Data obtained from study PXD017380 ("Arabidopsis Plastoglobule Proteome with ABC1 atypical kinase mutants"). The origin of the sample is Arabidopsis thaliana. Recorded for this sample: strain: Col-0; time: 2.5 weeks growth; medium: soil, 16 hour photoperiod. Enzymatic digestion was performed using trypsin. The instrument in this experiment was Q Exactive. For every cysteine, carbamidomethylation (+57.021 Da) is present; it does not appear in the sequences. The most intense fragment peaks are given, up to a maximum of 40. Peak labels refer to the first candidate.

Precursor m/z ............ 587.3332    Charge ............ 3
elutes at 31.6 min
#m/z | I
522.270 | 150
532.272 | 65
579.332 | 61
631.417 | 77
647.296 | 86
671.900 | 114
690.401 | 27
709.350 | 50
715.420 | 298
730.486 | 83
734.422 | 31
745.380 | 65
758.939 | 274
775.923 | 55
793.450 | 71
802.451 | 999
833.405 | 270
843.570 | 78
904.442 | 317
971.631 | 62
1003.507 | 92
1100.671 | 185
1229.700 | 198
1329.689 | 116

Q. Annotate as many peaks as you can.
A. 631.417: y5, 671.900: y11^2, 715.420: y12^2, 730.486: y6, 758.939: y13^2, 793.450: y14-H2O^2, 802.451: y14^2, 843.570: y7, 971.631: y8, 1100.671: y9

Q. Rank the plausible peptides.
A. GVSSSLEEQLVKEVKK (prob. 0.99)

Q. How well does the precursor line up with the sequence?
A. The computed m/z is 587.3315; the error is therefore +2.9 ppm.

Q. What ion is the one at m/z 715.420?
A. m/z 715.420, ion y12^2, the last 12 residues (SLEEQLVKEVKK), charge 2+.

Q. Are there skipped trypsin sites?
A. 2 missed, following K12 and K15.

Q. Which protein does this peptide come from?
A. At5g45170 (At5g45170, Q6NMA9), residues 246 to 261; it is shared, with other genes numbering 3.